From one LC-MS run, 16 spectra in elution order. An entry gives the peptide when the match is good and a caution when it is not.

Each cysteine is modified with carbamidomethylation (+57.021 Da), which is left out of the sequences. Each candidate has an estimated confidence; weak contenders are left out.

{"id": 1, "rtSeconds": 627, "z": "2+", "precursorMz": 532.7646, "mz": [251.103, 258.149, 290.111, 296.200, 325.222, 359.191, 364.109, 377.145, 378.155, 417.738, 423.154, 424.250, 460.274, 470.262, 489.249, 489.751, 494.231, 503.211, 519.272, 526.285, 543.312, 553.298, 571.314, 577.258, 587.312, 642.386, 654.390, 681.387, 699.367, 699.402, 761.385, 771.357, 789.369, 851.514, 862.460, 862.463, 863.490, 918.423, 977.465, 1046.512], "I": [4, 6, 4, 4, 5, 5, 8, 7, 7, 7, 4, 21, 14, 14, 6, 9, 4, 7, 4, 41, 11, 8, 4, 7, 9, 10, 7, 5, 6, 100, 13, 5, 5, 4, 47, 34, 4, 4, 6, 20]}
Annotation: y5 = 543.312 | y6 = 642.386 | b4 = 423.154 | b8 = 789.369 | b9 = 918.423 | y2-H2O = 258.149 | y5-NH3 = 526.285 | b8-H2O = 771.357 | a8 = 761.385
Candidate peptides:
1. AETPVIPGEK with an aluminium ion in place of three protons (+23.958 Da); the site is not settled	very low

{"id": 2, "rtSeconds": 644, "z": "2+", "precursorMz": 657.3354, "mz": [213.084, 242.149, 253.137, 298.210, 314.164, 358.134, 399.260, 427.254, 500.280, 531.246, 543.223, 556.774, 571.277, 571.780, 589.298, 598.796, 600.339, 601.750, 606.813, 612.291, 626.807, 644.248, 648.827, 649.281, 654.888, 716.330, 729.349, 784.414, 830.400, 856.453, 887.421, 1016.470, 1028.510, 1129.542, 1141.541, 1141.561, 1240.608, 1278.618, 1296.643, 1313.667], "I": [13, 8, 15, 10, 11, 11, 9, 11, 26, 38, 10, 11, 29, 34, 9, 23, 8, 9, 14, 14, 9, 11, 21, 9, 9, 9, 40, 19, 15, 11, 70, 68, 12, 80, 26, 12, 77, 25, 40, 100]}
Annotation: y5 = 500.280 | y7 = 729.349 | y8 = 830.400 | y9 = 887.421 | y10 = 1016.470 | y11 = 1129.542 | b3 = 298.210 | b4 = 427.254 | a4 = 399.260 | parent-NH3++ = 648.827 | parent = 1313.667
Candidate peptides:
1. IAIEGTNDAANPK	high

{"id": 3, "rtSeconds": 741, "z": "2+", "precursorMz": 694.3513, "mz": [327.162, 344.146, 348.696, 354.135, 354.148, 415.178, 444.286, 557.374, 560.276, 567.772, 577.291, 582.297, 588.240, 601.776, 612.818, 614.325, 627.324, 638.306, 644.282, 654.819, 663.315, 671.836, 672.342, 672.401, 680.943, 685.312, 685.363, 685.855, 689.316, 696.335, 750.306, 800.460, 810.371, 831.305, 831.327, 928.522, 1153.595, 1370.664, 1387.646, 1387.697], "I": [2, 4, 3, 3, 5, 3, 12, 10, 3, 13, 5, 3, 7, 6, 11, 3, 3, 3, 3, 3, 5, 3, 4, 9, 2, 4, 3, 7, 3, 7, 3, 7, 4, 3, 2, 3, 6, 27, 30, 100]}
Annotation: y4 = 444.286 | y5 = 557.374 | y6 = 672.401 | y7 = 800.460 | y8 = 928.522 | y10 = 1153.595 | y11++ = 612.818 | b5 = 588.240 | b7 = 831.327 | parent = 1387.697
Candidate peptides:
1. YAQN[Ammonia-loss]QQDLAVVR	low
2. YAQ[Ammonia-loss]NQQDLAVVR	very low

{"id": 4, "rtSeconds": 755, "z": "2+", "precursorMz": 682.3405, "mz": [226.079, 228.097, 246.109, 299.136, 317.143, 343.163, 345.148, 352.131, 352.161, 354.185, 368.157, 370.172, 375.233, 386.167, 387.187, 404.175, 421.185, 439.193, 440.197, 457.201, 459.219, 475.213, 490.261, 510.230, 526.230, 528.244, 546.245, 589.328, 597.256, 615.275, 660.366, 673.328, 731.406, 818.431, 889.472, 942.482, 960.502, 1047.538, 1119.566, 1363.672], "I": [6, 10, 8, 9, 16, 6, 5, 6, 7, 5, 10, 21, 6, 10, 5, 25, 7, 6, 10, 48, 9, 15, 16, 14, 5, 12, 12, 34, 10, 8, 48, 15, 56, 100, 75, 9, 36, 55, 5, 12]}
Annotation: y3 = 375.233 | y4 = 490.261 | y5 = 589.328 | y6 = 660.366 | y7 = 731.406 | y8 = 818.431 | y9 = 889.472 | y10 = 960.502 | y11 = 1047.538 | b3 = 246.109 | b4 = 317.143 | b5 = 404.175 | b6 = 475.213 | b7 = 546.245 | y10-H2O = 942.482 | b3-H2O = 228.097 | b4-H2O = 299.136 | b5-H2O = 386.167 | b6-H2O = 457.201 | b7-H2O = 528.244 | b8-H2O = 615.275 | parent-H2O++ = 673.328 | parent = 1363.672 | int. AVDT = 387.187
Candidate peptides:
1. SSAASAASAAVDTVR	high

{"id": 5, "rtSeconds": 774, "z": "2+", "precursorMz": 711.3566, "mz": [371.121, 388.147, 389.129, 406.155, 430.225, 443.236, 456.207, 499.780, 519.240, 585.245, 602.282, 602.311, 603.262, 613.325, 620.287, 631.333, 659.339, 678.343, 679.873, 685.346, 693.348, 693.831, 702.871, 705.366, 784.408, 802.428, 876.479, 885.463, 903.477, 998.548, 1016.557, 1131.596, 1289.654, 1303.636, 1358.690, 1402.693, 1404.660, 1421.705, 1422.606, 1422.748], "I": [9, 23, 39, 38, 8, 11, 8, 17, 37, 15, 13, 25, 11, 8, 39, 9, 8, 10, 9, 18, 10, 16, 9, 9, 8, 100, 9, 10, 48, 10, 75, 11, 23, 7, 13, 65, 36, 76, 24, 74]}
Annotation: y4 = 406.155 | y5 = 519.240 | y6 = 620.287 | b6 = 602.311 | b8 = 802.428 | b9 = 903.477 | b10 = 1016.557 | y4-H2O = 388.147 | y4-NH3 = 389.129 | y6-H2O = 602.282 | y6-NH3 = 603.262 | b7-H2O = 685.346 | b9-H2O = 885.463 | b9-H2O++ = 443.236 | b10-H2O = 998.548 | b10-H2O++ = 499.780 | parent = 1421.705
Candidate peptides:
1. KGTESVTVTLNGTD	fairly high

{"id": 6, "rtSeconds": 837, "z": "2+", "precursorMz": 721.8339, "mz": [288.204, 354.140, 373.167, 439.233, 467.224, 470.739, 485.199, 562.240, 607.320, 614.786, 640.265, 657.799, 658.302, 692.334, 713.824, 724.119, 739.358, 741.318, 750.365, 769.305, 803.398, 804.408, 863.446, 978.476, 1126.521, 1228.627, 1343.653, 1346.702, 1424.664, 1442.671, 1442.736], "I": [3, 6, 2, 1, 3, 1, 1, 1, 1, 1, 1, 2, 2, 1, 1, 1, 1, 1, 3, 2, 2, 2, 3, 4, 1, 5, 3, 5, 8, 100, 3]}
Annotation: y2 = 288.204 | y6 = 803.398 | y7++ = 470.739 | y9 = 1126.521 | y11++ = 657.799 | b7 = 640.265 | b8 = 769.305 | b6-H2O = 485.199 | y11++ isotope = 658.302
Candidate peptides:
1. GASTGEHEAWELR	fairly high

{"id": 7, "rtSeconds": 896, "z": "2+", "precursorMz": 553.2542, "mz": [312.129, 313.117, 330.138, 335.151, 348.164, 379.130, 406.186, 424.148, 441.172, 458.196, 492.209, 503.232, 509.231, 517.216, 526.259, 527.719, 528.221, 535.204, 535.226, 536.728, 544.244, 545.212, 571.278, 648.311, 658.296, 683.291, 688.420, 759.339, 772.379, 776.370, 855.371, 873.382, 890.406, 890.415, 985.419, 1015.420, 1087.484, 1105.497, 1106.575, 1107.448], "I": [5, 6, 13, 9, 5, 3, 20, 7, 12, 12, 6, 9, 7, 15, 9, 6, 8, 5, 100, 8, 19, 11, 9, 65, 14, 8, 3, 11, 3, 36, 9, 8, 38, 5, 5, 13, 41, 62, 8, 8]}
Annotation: y2 = 335.151 | y3 = 406.186 | y4 = 535.226 | y5 = 648.311 | y6 = 776.370 | y7 = 890.415 | b3 = 330.138 | b4 = 458.196 | b5 = 571.278 | y4-H2O = 517.216 | y6-NH3 = 759.339 | y7-NH3 = 873.382 | b3-H2O = 312.129 | b3-NH3 = 313.117 | b4-NH3 = 441.172 | b6-NH3 = 683.291 | parent-H2O++ = 544.244 | parent = 1105.497
Candidate peptides:
1. TNNQIEACR	high

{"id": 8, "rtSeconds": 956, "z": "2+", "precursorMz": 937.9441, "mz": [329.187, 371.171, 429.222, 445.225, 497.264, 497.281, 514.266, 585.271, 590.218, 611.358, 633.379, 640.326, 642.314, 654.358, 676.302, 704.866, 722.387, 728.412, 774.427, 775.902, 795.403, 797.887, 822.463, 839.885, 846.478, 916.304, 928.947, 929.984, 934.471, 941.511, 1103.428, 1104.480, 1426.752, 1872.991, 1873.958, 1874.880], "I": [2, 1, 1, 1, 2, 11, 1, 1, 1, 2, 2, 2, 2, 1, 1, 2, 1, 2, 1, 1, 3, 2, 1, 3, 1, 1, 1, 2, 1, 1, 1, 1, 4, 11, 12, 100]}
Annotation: y3 = 329.187 | y5 = 497.281 | y14++ = 839.885 | b6 = 642.314 | parent-H2O++ = 928.947 | parent = 1874.880
Candidate peptides:
1. PVSQTEYCHYIPAPGR	medium

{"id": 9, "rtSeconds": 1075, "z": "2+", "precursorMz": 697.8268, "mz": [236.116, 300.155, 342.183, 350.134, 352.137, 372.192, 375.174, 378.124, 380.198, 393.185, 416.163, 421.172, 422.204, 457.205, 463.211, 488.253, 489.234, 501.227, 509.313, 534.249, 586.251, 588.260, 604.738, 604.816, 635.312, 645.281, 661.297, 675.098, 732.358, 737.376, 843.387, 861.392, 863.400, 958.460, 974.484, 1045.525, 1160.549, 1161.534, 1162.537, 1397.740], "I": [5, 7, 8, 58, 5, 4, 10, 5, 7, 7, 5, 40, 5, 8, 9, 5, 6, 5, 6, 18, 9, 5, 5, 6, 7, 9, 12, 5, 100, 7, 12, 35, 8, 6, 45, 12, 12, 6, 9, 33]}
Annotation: y5 = 635.312 | y6 = 732.358 | y7 = 861.392 | y8 = 974.484 | y9 = 1045.525 | y10 = 1160.549 | b3 = 350.134 | b4 = 421.172 | b5 = 534.249 | y7-H2O = 843.387 | y7-H2O++ = 422.204 | b6-H2O = 645.281 | int. DAL = 300.155 | int. PML = 342.183 | int. PMLDE = 586.251
Candidate peptides:
1. AYDALEPMLDEK	high

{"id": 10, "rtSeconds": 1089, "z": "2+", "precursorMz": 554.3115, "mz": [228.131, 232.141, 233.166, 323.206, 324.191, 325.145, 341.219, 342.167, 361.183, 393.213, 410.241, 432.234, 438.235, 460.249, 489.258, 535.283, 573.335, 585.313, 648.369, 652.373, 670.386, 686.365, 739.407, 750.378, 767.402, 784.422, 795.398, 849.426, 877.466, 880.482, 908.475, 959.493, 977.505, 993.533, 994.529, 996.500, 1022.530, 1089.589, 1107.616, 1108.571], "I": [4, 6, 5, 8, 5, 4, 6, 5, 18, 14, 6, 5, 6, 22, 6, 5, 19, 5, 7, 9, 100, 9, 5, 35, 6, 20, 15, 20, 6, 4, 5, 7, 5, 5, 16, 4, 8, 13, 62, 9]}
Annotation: y2 = 232.141 | y3 = 361.183 | y4 = 460.249 | y5 = 573.335 | y6 = 670.386 | y7 = 767.402 | y8 = 880.482 | y9 = 994.529 | b2 = 228.131 | b3 = 341.219 | b4 = 438.235 | b5 = 535.283 | b6 = 648.369 | y6-H2O = 652.373 | y7-NH3 = 750.378 | y8-NH3++ = 432.234 | y9-NH3 = 977.505 | y9-NH3++ = 489.258 | b3-H2O = 323.206 | b3-NH3 = 324.191 | a4 = 410.241 | parent = 1107.616
Candidate peptides:
1. LNLN[Ammonia-loss]PLVEGR	low
2. LN[Ammonia-loss]LNPLVEGR	very low

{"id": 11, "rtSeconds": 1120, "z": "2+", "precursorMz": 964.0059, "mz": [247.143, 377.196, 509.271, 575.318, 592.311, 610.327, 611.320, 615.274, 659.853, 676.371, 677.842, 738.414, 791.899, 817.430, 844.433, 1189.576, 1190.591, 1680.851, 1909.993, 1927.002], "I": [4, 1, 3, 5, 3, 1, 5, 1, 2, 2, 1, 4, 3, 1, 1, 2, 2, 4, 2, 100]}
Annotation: y5 = 575.318 | y6 = 676.371 | y11 = 1189.576 | y15 = 1680.851 | b2 = 247.143 | b4 = 509.271 | b5 = 610.327 | b6 = 738.414 | b5-H2O = 592.311 | parent = 1927.002
Candidate peptides:
1. VFVYTKPGMDITPTVMK	fairly high

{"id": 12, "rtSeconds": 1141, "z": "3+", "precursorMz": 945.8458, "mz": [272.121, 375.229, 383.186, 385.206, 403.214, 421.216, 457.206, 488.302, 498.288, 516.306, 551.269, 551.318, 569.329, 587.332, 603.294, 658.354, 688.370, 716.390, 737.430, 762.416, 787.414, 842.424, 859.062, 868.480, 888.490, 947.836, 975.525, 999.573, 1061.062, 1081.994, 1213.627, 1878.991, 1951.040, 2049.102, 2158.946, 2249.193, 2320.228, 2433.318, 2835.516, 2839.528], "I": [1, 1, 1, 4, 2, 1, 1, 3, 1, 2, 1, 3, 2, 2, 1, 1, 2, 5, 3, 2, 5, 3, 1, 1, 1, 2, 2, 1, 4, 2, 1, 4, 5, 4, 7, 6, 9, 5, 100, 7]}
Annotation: y7++ = 421.216 | y11 = 1213.627 | y17 = 1878.991 | y18++ = 975.525 | y19 = 2049.102 | y21 = 2249.193 | y22 = 2320.228 | y23 = 2433.318 | b4 = 403.214 | b5 = 516.306 | b6 = 587.332 | b7 = 716.390 | b8 = 787.414 | b15++ = 762.416 | b3-H2O = 272.121 | b4-H2O = 385.206 | b5-H2O = 498.288 | b6-H2O = 569.329 | b9-H2O = 868.480 | b18-NH3++ = 888.490 | parent = 2835.516
Candidate peptides:
1. TSTLLAEAVANNKPLVIGTTGHTELER	fairly high

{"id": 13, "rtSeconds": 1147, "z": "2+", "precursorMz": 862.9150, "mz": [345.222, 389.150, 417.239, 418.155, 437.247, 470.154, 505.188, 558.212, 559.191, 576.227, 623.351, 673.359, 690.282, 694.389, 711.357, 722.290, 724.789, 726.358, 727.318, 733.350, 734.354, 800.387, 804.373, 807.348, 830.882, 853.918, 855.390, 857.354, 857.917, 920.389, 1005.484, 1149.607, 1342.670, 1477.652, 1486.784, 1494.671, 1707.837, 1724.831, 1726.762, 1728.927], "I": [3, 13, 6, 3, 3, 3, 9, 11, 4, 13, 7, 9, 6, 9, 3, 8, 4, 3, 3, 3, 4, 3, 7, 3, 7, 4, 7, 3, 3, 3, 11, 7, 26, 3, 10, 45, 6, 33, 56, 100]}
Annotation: y3 = 437.247 | y5 = 623.351 | y6 = 694.389 | y10 = 1149.607 | b4 = 418.155 | b5 = 505.188 | b6 = 576.227 | b6-H2O = 558.212 | b6-NH3 = 559.191 | parent-H2O++ = 853.918 | parent = 1724.831
Candidate peptides:
1. SSNESAPMNIASVVYR	fairly high

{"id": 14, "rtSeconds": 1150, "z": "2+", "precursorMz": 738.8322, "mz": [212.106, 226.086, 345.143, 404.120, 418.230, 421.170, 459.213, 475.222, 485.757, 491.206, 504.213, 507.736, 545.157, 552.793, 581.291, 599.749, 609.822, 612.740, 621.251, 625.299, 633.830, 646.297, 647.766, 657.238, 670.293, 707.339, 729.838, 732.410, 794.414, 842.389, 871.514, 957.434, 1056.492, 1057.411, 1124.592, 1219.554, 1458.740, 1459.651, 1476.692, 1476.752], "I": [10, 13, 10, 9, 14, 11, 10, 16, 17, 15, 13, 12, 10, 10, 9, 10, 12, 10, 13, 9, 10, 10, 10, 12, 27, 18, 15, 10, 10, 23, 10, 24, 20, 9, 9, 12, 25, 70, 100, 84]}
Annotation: y4 = 418.230 | y5 = 581.291 | y7 = 842.389 | y8 = 957.434 | y9 = 1056.492 | y10 = 1219.554 | b3 = 421.170 | parent-H2O++ = 729.838
Candidate peptides:
1. QEYVDNFYGDVK	high

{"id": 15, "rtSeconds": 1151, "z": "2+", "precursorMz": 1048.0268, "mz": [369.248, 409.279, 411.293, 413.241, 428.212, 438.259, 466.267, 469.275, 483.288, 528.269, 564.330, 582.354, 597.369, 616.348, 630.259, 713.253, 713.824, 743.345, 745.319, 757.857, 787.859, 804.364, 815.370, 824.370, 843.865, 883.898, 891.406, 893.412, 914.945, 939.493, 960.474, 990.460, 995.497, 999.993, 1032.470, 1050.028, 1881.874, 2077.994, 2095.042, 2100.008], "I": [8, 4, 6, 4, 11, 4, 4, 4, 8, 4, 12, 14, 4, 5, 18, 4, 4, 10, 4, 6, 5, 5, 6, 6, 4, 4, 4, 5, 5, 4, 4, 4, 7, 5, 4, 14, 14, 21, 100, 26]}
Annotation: y6 = 630.259 | y7 = 743.345 | b4 = 411.293 | b6 = 582.354 | b19++ = 995.497 | y17-NH3++ = 883.898
Candidate peptides:
1. VLVVGNPCNTNALIAMHNAS	fairly high

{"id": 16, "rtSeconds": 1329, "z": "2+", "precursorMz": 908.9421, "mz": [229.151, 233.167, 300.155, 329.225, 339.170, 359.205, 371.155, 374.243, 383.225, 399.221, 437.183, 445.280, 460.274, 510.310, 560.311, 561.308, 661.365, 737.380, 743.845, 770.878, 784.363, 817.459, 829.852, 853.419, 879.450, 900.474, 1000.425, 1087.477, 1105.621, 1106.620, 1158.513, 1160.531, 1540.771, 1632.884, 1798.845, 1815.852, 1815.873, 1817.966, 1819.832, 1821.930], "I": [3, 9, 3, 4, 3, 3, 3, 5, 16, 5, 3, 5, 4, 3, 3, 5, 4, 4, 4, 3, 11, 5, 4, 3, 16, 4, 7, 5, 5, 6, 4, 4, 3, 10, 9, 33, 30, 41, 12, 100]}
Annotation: y3 = 359.205 | y6 = 784.363 | y8 = 1000.425 | y9 = 1087.477 | y10 = 1158.513 | b4 = 445.280 | b5 = 560.311 | b8 = 817.459 | a2 = 233.167
Candidate peptides:
1. FIALDVASSEFYDPSR	fairly high

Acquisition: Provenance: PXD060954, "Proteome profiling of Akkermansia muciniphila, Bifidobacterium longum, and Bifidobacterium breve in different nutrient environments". This sample is of Akkermansia muciniphila ATCC BAA-835 origin. Proteolysis: trypsin. Instrument of acquisition: timsTOF Pro.